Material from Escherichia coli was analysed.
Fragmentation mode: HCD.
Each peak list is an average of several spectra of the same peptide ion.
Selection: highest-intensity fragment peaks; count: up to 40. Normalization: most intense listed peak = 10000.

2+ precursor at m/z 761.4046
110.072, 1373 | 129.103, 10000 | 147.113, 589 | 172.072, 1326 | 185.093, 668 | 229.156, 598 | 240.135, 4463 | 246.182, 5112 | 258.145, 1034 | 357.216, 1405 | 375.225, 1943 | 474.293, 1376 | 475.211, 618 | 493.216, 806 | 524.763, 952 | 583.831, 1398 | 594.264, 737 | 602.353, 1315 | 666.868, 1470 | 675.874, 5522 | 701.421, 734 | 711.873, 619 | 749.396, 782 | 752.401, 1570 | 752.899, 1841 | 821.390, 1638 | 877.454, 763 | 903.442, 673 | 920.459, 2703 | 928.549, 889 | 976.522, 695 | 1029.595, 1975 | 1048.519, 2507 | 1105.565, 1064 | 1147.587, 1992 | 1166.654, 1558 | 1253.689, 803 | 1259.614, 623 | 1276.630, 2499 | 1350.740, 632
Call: GNPSHTNLVQVEKV - high
Chemical formula: C65H108N20O22 | Share of listed intensity explained: 79% | Protein match: Dimethyl sulfoxide reductase DmsA (dmsA, P18775) | Organism: Escherichia coli
Marked peaks: 110.072: immonium H | 172.072: b_2 | 185.093: internal-PS | 229.156: y_2-NH3 | 240.135: internal-EK-H2O | 246.182: y_2 | 258.145: internal-EK | 357.216: y_3-H2O | 375.225: y_3 | 474.293: y_4 | 475.211: b_5-H2O | 493.216: b_5 | 524.763: b_10(2+) | 583.831: y_10(2+) | 594.264: b_6 | 602.353: y_5 | 666.868: y_12-H2O(2+) | 675.874: y_12(2+) | 701.421: y_6 | 752.401: parent-H2O(2+) | 752.899: parent-NH3(2+) | 821.390: b_8 | 903.442: b_9-NH3 | 920.459: b_9 | 928.549: y_8 | 1029.595: y_9 | 1048.519: b_10 | 1147.587: b_11 | 1166.654: y_10 | 1253.689: y_11 | 1259.614: b_12-NH3 | 1276.630: b_12 | 1350.740: y_12